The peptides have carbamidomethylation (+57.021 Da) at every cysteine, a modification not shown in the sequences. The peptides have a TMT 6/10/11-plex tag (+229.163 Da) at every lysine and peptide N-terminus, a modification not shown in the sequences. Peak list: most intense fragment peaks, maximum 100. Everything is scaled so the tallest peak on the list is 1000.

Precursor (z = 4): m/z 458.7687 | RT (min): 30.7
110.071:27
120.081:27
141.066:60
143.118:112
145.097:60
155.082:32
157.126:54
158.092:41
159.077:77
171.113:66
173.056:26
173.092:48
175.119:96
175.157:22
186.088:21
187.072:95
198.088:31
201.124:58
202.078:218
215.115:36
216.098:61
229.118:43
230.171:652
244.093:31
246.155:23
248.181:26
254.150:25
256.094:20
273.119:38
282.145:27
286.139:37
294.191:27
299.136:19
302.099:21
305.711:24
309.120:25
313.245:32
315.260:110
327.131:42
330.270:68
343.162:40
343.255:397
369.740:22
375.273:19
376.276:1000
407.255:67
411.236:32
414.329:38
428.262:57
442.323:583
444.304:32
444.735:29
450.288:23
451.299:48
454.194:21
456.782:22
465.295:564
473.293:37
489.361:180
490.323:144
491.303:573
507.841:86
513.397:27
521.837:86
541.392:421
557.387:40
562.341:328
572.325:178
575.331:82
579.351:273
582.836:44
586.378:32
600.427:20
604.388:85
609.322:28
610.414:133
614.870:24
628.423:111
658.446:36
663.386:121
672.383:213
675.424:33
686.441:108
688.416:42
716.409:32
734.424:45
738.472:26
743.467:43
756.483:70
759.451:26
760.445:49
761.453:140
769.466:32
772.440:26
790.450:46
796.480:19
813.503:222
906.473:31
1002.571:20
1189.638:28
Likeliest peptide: IVVSQGLGDATADK
Est. probability: 99%
PTMs: only the fixed ones | Calculated monoisotopic mass: 1831.0457 Da | Mass error: +0.0 ppm | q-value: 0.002 | From protein: Large ribosomal subunit protein uL5 (rplE, A0A1Z3W7G2)
Ion assignments: 376.276 (y1 +K), 491.303 (y2 +D), 246.155 (y2^2+), 562.341 (y3 +A), 663.386 (y4 +T), 734.424 (y5 +A), 906.473 (y7 +GD), 343.255 (b1 +I), 442.323 (b2 +V), 541.392 (b3 +V), 628.423 (b4 +S), 756.483 (b5 +Q), 813.503 (b6 +G), 473.293 (y2-18), 716.409 (y5-18), 444.735 (y7-18^2+), 610.414 (b4-18), 738.472 (b5-18), 796.480 (b6-17), 315.260 (a1), 414.329 (a2), 513.397 (a3), 600.427 (a4), 143.118 (GL-28 internal), 145.097 (AT-28 internal), 155.082 (AT-18 internal), 158.092 (QG-28 internal), 159.077 (DA-28 internal), 171.113 (GL internal), 173.056 (GD internal), 173.092 (AT internal), 186.088 (QG internal), 187.072 (DA internal), 198.088 (SQ-18 internal), 216.098 (SQ internal), 244.093 (GDA internal), 273.119 (SQG internal), 286.139 (LGD internal), 343.162 (GLGD internal), 230.171 (cleaved tag)

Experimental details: The sample originates from Chryseobacterium sp. P567. Sample conditions: strain: WX1; material: cells; time: 24 h; medium: doxycycline degradation medium. Protease: trypsin. Data were collected with HCD fragmentation on Orbitrap Exploris 480.